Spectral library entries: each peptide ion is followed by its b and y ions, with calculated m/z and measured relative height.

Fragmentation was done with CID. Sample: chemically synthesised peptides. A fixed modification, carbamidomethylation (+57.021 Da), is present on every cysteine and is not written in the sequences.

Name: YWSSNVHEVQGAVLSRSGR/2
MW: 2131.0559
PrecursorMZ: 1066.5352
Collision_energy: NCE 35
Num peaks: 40
319.1725 5 y3
350.1499 7 b2
437.1819 10 b3
475.2736 7 y4
562.3056 7 y5
565.3254 5 y11++
615.7805 15 b10++
644.2913 2 b11++
675.3896 17 y6
679.8098 5 b12++
698.3762 24 y13++
729.3441 2 b13++
737.3253 12 b6
747.9104 22 y14++
774.4581 15 y7
785.8860 7 b14++
804.9319 15 y15++
829.4021 15 b15++
845.4952 10 y8
848.4479 34 y16++
874.3842 59 b7
891.9639 41 y17++
902.5167 22 y9
907.4526 5 b16++
979.4794 15 b18++
985.0035 12 y18++
1003.4268 100 b8
1030.5752 27 y10
1102.4952 46 b9
1129.6437 66 y11
1230.5538 27 b10
1258.6863 17 y12
1287.5753 7 b11
1358.6124 17 b12
1395.7451 17 y13
1457.6808 34 b13
1570.7649 24 b14
1813.8979 10 b16
1900.9301 2 b17
1957.9515 12 b18

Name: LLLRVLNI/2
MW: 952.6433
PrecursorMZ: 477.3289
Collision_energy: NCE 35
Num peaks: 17
227.1754 28 b2
246.1448 47 y2
248.6839 4 b4++
340.2595 5 b3
354.7602 7 b6++
359.2289 6 y3
364.2449 5 y6++
411.7816 73 b7++
420.7869 14 y7++
458.2973 8 y4
496.3606 12 b4
595.4290 12 b5
614.3984 10 y5
708.5131 100 b6
727.4825 73 y6
822.5560 32 b7
840.5665 5 y7

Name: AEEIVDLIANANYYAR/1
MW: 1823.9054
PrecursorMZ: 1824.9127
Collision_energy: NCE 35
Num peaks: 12
757.3628 2 y6
770.3931 1 b7
871.4057 2 y7
883.4771 1 b8
942.4428 1 y8
1055.5269 2 y9
1139.5942 2 b11
1168.6110 100 y10
1283.6378 5 y11
1382.7063 2 y12
1495.7904 13 y13
1624.8330 17 y14